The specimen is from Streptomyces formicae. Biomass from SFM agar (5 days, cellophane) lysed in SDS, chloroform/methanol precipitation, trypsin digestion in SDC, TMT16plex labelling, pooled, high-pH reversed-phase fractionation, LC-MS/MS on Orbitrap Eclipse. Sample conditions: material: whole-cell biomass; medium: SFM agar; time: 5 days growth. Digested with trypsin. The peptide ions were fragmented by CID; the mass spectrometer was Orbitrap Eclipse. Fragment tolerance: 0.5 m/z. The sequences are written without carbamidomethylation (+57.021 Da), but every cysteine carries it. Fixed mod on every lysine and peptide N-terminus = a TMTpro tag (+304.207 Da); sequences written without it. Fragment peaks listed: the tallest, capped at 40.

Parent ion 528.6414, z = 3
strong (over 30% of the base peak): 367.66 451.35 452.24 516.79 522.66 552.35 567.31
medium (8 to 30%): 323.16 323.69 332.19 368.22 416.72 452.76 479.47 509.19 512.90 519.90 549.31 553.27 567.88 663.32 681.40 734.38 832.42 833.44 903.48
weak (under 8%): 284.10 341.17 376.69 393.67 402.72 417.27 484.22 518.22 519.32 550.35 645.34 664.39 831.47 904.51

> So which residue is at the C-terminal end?
Residue: lysine (K).

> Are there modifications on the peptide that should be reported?
The answer is no.

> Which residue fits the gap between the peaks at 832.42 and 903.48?
The spacing of 71.06 matches alanine (A), whose residue mass is 71.04.

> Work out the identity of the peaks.
451.35 y1+ | 552.35 y2+ | 681.40 y3+ | 341.17 y3++ | 376.69 y4++ | 518.22 y6++ | 549.31 b2+ | 323.69 b3++ | 832.42 b4+ | 416.72 b4++ | 903.48 b5+ | 452.24 b5++ | 516.79 b6++ | 567.31 b7++ | 663.32 y3-H2O+ | 734.38 y4-H2O+ | 367.66 y4-H2O++ | 522.66 precursor-H2O+++ | 550.35 b2+ 13C | 553.27 y2+ 13C | 833.44 b4+ 13C | 904.51 b5+ 13C

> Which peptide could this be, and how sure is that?
MLPWAETK 99%

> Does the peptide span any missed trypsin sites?
Missed sites: 0.

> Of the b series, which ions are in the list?
b2, b3, b4, b5, b6 and b7.

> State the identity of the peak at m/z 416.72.
The ion b4++ accounts for m/z 416.72: the first 4 residues (MLPW), charge 2+.